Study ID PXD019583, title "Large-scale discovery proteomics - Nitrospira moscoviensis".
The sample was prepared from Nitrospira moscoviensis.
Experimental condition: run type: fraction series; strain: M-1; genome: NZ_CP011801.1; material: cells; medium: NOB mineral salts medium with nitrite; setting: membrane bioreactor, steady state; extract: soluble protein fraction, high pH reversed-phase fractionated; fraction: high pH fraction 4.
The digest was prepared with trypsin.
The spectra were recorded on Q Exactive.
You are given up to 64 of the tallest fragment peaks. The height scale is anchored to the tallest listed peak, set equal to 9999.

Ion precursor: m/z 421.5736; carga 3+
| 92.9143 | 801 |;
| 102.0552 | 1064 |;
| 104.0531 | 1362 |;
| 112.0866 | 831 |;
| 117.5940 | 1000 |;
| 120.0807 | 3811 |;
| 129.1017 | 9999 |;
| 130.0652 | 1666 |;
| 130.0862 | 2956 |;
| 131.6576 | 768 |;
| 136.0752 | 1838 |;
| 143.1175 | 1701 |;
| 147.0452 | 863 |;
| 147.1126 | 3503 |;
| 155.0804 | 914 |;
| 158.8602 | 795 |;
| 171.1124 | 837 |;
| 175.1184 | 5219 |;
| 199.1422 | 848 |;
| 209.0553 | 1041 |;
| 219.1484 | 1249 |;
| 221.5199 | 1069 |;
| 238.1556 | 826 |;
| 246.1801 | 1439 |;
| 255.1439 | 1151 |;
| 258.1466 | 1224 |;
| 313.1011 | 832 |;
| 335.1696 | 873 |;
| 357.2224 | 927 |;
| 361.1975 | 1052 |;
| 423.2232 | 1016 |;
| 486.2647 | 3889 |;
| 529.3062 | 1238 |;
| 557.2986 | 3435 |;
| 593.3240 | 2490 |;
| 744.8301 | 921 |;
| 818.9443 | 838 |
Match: RTVEAIGLFEK (prob. 0.99)
Mods: none
Monoisotopic mass: 1261.7030 Da
Precursor mass error: -3.2 ppm
From protein: Uncharacterized protein (NITMOv2_0971, A0A0K2G8Y3)
Protein positions: 101-111
Neutral mass: 1261.699 Da
Residues the ladder does not order: R1-V3, G7-L8, F9-E10
Peak annotations: 102.0552 is immonium E, 112.0866 is immonium R-NH3, 120.0807 is immonium F, 129.1017 is y1-H2O, 130.0652 is y2-NH3^2, 130.0862 is y1-NH3, 147.1126 is y1, 258.1466 is y2-H2O, 357.2224 is b3, 423.2232 is y3, 486.2647 is b4, 529.3062 is a5, 557.2986 is b5, 593.3240 is y5